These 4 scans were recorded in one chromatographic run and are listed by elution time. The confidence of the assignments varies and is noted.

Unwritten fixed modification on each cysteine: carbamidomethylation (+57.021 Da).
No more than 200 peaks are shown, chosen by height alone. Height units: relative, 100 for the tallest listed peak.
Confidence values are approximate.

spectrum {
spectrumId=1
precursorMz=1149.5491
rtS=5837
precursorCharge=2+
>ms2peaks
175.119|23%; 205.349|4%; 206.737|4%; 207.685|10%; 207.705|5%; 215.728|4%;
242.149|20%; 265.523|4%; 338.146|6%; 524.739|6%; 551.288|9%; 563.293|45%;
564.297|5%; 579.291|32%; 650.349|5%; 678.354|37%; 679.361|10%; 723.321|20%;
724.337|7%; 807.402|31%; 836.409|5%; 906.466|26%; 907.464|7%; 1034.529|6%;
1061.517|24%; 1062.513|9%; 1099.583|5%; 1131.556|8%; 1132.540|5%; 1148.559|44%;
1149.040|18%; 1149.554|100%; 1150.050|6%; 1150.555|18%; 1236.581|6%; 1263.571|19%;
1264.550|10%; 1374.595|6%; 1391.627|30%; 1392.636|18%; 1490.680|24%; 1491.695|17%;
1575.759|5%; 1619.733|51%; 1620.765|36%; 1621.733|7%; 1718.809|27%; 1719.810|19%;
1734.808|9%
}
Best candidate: LQAEHVEVQDSPQLCPGSFR as its M+1 isotope
P(correct): 99%
Neutral mass: 2297.084 Da (M+1 peak); Order not fixed by the main ion series: L1-Q2, A3-H5, D10-S11, P12-Q13, P16-F19
Fragment matches: 175.119 -> y1, 563.293 -> y5, 723.321 -> y6, 836.409 -> y7, 1061.517 -> y9, 1263.571 -> y11, 1391.627 -> y12, 1490.680 -> y13, 1619.733 -> y14, 1718.809 -> y15, 242.149 -> b2, 579.291 -> b5, 678.354 -> b6, 807.402 -> b7, 906.466 -> b8, 1034.529 -> b9, 1236.581 -> b11, 1734.808 -> b15, 1374.595 -> y12-NH3, 1131.556 -> b10-H2O, 1132.540 -> b10-NH3, 551.288 -> a5, 338.146 -> internal AEH, 564.297 -> y5 isotope, 679.361 -> b6 isotope, 907.464 -> b8 isotope, 1062.513 -> y9 isotope, 1392.636 -> y12 isotope, 1491.695 -> y13 isotope, 1719.810 -> y15 isotope

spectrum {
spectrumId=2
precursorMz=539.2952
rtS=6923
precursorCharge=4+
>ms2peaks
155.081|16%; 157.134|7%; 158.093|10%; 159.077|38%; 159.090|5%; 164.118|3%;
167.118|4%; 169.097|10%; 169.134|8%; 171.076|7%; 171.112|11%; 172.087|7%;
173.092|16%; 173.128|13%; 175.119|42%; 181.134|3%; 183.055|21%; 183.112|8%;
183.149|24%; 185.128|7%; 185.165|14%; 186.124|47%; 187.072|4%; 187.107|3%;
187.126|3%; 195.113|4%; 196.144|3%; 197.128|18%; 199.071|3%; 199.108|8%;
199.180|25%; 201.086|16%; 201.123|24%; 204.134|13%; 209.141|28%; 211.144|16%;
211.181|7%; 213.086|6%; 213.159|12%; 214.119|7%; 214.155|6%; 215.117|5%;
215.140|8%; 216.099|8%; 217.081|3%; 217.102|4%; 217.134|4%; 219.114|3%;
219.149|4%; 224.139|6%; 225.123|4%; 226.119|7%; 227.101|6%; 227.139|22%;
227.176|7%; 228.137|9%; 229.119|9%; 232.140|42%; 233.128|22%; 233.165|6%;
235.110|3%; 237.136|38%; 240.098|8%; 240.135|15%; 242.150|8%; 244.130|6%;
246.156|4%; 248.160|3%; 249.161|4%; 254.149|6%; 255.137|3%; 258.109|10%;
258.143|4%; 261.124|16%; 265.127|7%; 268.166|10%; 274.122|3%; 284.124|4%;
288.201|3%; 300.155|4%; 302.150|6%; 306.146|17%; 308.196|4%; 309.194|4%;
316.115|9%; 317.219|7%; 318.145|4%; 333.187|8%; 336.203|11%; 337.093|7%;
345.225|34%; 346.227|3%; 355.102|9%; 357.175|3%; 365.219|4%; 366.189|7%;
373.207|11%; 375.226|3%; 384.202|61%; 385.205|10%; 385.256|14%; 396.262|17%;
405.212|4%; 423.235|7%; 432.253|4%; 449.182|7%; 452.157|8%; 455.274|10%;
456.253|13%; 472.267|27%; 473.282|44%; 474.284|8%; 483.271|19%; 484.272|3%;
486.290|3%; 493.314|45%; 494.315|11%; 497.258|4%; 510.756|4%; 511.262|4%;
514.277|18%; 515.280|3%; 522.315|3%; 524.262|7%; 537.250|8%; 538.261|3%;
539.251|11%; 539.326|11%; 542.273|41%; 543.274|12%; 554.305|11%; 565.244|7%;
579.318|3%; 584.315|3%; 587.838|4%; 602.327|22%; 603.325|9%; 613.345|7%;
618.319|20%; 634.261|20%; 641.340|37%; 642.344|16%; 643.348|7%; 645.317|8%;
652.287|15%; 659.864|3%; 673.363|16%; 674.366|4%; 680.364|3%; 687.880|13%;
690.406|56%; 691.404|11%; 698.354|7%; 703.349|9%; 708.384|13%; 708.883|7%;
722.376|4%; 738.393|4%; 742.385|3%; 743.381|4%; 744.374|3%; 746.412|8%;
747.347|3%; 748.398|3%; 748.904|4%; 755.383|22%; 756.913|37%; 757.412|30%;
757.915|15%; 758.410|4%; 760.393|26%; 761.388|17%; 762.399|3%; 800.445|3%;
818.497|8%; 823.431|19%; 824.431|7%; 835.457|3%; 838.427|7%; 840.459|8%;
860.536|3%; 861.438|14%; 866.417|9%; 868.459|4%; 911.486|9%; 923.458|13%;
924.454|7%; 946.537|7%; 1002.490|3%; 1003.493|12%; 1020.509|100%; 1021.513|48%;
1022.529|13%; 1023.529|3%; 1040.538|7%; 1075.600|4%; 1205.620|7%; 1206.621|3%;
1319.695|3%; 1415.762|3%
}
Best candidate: SAFVHVPPLGKPYSAEQLGR as its M+1 isotope
P(correct): 99%
Species: Taeniopygia guttata; Neutral mass: 2153.152 Da (M+1 peak); Order not fixed by the main ion series: S1-A2, G10-K11
Fragment matches: 175.119 -> y1, 232.140 -> y2, 345.225 -> y3, 473.282 -> y4, 602.327 -> y5, 673.363 -> y6, 760.393 -> y7, 923.458 -> y8, 1020.509 -> y9, 510.756 -> y9++, 1205.620 -> y11, 659.864 -> y12++, 1415.762 -> y13, 708.384 -> y13++, 756.913 -> y14++, 159.077 -> b2, 306.146 -> b3, 405.212 -> b4, 542.273 -> b5, 641.340 -> b6, 738.393 -> b7, 158.093 -> y1-NH3, 215.117 -> y2-NH3, 455.274 -> y4-H2O, 456.253 -> y4-NH3, 584.315 -> y5-H2O, 742.385 -> y7-H2O, 1003.493 -> y9-NH3, 748.398 -> y14-NH3++, 524.262 -> b5-H2O, 514.277 -> a5, 613.345 -> a6, 268.166 -> internal PLG, 308.196 -> internal PPL, 336.203 -> internal VHV, 365.219 -> internal PPLG, 384.202 -> internal FVH, 396.262 -> internal PLGK, 483.271 -> internal FVHV, 493.314 -> internal PPLGK, 346.227 -> y3 isotope, 385.205 -> internal FVH isotope, 474.284 -> y4 isotope, 484.272 -> internal FVHV isotope, 494.315 -> internal PPLGK isotope, 511.262 -> y9++ isotope, 515.280 -> a5 isotope, 543.274 -> b5 isotope, 603.325 -> y5 isotope, 642.344 -> b6 isotope, 643.348 -> b6 2nd isotope, 674.366 -> y6 isotope, 708.883 -> y13++ isotope, 748.904 -> y14-NH3++ isotope, 757.412 -> y14++ isotope, 757.915 -> y14++ 2nd isotope, 758.410 -> y14++ 3rd isotope, 924.454 -> y8 isotope, 1021.513 -> y9 isotope, 1206.621 -> y11 isotope

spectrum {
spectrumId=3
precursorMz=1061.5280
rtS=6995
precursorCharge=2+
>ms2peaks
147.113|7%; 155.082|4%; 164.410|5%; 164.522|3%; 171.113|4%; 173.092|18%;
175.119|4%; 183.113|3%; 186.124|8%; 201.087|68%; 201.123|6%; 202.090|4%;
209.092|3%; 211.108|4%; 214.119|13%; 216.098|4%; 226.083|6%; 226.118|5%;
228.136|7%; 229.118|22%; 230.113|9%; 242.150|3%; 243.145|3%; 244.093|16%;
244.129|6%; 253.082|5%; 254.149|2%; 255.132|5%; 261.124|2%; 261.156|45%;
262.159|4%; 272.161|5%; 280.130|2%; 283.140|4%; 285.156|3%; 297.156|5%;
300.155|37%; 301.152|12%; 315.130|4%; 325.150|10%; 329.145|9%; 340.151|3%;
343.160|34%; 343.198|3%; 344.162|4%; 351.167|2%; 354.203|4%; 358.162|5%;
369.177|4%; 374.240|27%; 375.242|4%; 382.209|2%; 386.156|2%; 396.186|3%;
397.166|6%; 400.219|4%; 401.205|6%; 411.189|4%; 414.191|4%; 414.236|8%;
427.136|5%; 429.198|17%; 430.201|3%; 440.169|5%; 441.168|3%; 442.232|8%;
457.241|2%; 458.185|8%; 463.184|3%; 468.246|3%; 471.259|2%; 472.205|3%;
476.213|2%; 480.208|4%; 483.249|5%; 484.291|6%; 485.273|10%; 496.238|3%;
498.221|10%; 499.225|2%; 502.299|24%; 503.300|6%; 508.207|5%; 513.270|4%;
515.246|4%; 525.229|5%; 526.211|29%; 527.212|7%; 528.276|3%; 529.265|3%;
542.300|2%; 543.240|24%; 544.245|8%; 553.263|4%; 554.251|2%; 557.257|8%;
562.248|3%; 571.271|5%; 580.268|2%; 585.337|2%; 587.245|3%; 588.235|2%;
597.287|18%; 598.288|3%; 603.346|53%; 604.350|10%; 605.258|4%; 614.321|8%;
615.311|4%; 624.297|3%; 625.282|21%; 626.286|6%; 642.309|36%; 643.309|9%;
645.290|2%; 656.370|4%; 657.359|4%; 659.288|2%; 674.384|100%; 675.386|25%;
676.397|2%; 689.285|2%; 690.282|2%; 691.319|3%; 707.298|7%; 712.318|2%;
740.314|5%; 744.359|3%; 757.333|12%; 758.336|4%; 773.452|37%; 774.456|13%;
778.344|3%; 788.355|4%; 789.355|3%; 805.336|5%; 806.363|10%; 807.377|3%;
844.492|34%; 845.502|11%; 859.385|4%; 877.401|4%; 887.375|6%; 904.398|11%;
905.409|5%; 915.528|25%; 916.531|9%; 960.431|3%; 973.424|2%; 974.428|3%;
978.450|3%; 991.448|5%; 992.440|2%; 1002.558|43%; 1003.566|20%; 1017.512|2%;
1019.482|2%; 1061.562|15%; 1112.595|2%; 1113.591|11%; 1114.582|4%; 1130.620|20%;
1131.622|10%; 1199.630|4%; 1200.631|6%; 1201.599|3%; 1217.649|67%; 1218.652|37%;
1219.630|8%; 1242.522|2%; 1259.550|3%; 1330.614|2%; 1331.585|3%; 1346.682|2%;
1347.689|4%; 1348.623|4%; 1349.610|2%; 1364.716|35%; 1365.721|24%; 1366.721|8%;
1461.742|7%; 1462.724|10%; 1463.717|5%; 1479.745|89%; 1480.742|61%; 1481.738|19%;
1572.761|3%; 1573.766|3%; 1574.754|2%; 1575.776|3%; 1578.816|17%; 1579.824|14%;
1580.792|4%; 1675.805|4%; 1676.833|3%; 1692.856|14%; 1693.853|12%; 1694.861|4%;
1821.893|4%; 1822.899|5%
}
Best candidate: AEVENVDFSQSAAVATQINK as its M+1 isotope
P(correct): 99%
Species: Taeniopygia guttata; Neutral mass: 2121.041 Da (M+1 peak); Order not fixed by the main ion series: A1-E2
Fragment matches: 147.113 -> y1, 261.156 -> y2, 374.240 -> y3, 502.299 -> y4, 603.346 -> y5, 674.384 -> y6, 773.452 -> y7, 844.492 -> y8, 915.528 -> y9, 1002.558 -> y10, 1130.620 -> y11, 1217.649 -> y12, 1364.716 -> y13, 1479.745 -> y14, 1578.816 -> y15, 1692.856 -> y16, 1821.893 -> y17, 201.087 -> b2, 300.155 -> b3, 429.198 -> b4, 543.240 -> b5, 642.309 -> b6, 757.333 -> b7, 904.398 -> b8, 243.145 -> y2-H2O, 244.129 -> y2-NH3, 484.291 -> y4-H2O, 485.273 -> y4-NH3, 585.337 -> y5-H2O, 656.370 -> y6-H2O, 657.359 -> y6-NH3, 1113.591 -> y11-NH3, 1199.630 -> y12-H2O, 1200.631 -> y12-NH3, 1347.689 -> y13-NH3, 1461.742 -> y14-H2O, 1462.724 -> y14-NH3, 411.189 -> b4-H2O, 525.229 -> b5-H2O, 526.211 -> b5-NH3, 624.297 -> b6-H2O, 625.282 -> b6-NH3, 740.314 -> b7-NH3, 887.375 -> b8-NH3, 973.424 -> b9-H2O, 1259.550 -> b12-H2O, 1331.585 -> b13-NH3, 173.092 -> a2, 272.161 -> a3, 401.205 -> a4, 515.246 -> a5, 171.113 -> internal AV, 186.124 -> internal NV-CO, 201.123 -> internal EV-CO, 211.108 -> internal EV-H2O, 214.119 -> internal NV, 216.098 -> internal SQ, 226.083 -> internal EN-H2O, 228.136 -> internal IN, 229.118 -> internal EV, 230.113 -> internal TQ, 242.150 -> internal QI, 244.093 -> internal EN, 283.140 -> internal ATQ-H2O, 301.152 -> internal ATQ, 325.150 -> internal VEN-H2O, 329.145 -> internal NVD, 340.151 -> internal EVE-H2O, 343.160 -> internal VEN, 343.198 -> internal TQI, 358.162 -> internal EVE, 400.219 -> internal VATQ, 414.236 -> internal ATQI, 442.232 -> internal VENV, 457.241 -> internal TQIN, 458.185 -> internal ENVD, 472.205 -> internal EVEN, 476.213 -> internal NVDF, 202.090 -> b2 isotope, 262.159 -> y2 isotope, 344.162 -> internal VEN isotope, 375.242 -> y3 isotope, 430.201 -> b4 isotope, 503.300 -> y4 isotope, 527.212 -> b5-NH3 isotope, 544.245 -> b5 isotope, 604.350 -> y5 isotope, 626.286 -> b6-NH3 isotope, 643.309 -> b6 isotope, 675.386 -> y6 isotope, 758.336 -> b7 isotope, 774.456 -> y7 isotope, 845.502 -> y8 isotope, 905.409 -> b8 isotope, 916.531 -> y9 isotope, 974.428 -> b9-H2O isotope, 1003.566 -> y10 isotope, 1131.622 -> y11 isotope, 1218.652 -> y12 isotope, 1365.721 -> y13 isotope, 1366.721 -> y13 2nd isotope, 1463.717 -> y14-NH3 isotope, 1480.742 -> y14 isotope, 1481.738 -> y14 2nd isotope, 1579.824 -> y15 isotope, 1693.853 -> y16 isotope, 1694.861 -> y16 2nd isotope, 1822.899 -> y17 isotope

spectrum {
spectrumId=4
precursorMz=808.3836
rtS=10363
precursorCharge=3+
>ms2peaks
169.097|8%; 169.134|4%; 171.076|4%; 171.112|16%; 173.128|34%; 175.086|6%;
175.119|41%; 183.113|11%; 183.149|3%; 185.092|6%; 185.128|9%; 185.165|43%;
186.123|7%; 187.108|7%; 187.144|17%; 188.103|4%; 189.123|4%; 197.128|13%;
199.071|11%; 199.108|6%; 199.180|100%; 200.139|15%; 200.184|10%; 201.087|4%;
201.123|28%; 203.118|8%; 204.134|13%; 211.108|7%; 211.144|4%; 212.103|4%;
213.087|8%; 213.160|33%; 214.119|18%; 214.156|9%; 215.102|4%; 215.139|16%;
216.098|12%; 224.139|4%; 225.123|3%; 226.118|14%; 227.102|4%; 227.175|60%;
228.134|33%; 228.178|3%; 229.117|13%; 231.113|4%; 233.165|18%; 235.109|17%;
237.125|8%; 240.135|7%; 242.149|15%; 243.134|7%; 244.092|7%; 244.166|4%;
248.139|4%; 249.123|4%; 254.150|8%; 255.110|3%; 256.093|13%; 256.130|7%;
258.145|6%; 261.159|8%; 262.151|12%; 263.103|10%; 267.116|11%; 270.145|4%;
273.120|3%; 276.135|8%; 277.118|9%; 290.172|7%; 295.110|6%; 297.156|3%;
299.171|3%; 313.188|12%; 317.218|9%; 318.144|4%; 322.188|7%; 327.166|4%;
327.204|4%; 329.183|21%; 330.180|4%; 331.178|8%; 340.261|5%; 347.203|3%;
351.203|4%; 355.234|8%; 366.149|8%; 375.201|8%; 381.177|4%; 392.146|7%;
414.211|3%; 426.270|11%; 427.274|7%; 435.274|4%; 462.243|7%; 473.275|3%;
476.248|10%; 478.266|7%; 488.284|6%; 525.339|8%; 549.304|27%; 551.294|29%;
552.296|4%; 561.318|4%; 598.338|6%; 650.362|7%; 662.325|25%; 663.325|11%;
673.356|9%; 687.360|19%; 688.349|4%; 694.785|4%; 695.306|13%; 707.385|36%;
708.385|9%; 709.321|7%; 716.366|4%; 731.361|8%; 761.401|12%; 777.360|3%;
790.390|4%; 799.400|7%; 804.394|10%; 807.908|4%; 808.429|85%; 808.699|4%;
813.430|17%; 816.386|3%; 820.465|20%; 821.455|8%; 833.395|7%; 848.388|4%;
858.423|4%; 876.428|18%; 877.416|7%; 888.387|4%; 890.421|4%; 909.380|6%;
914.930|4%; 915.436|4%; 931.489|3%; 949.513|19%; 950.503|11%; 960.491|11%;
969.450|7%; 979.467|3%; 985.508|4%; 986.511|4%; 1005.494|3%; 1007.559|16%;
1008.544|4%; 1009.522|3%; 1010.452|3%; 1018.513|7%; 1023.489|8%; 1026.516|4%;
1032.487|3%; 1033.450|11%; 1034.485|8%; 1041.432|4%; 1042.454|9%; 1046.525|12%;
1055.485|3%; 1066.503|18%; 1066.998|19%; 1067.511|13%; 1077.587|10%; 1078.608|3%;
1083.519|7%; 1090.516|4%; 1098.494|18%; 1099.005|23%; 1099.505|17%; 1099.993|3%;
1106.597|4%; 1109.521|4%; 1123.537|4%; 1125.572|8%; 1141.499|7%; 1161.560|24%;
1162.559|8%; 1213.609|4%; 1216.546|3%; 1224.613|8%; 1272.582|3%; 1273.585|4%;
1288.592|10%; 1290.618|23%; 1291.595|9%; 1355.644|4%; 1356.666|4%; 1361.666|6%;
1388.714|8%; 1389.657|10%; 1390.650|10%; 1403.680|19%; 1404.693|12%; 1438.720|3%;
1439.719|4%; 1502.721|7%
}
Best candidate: LLSSEN[Deamidated]FEDYM[Oxidation]KELGVGFATR
P(correct): 50%
Competing matches: LLSSENFEDYM[Oxidation]KELGVGFATR as its M+1 isotope (40%)
The 1 Da shift has two readings: isotope or deamidation.
Species: Taeniopygia guttata; Neutral mass: 2422.129 Da
Fragment matches (best match): 175.119 -> y1, 347.203 -> y3, 551.294 -> y5, 650.362 -> y6, 707.385 -> y7, 820.465 -> y8, 949.513 -> y9, 1502.721 -> y13, 816.386 -> y14++, 1055.485 -> y18++, 227.175 -> b2, 330.180 -> y3-NH3, 199.180 -> a2, 214.119 -> internal GVG, 276.135 -> internal GFA, 327.204 -> internal LGVG, 375.201 -> internal VGFA, 392.146 -> internal EN[Deamidated]F, 200.184 -> a2 isotope, 228.178 -> b2 isotope, 552.296 -> y5 isotope, 708.385 -> y7 isotope

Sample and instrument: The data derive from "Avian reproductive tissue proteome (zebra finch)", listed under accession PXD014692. Material from Taeniopygia guttata was analysed. Conditions of this sample: run type: fraction series; extract: RIPA buffer protein extract, SDS-PAGE in-gel tryptic digest. Protease: trypsin. Instrument: Q Exactive; fragmentation: HCD.